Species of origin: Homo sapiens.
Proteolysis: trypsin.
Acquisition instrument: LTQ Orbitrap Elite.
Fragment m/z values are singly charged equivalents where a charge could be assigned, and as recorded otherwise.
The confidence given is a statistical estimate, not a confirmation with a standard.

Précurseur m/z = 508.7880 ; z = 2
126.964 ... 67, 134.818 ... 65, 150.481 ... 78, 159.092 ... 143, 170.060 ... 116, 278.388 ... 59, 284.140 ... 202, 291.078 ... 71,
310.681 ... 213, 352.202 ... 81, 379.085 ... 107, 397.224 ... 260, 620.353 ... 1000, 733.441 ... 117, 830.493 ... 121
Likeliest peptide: WPIPGPPPR (0.90)
Calculated mass: 1015.5603 Da | Precursor mass error: +1.1 ppm | Intensity explained: 79% | Backbone bonds with an ion: 3 of 8 | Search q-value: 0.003 | Protein: La-related protein 1B (LARP1B, Q659C4) | Protein positions: 295-303 | Precursor neutral mass: 1015.561 Da | Order not fixed by the main ion series: P4-R9
Fragment annotation: 159.092 (imm(W)), 284.140 (b(2)), 310.681 (y(6)(2+)), 352.202 (y(3)-NH3), 397.224 (b(3)), 620.353 (y(6)), 733.441 (y(7)), 830.493 (y(8))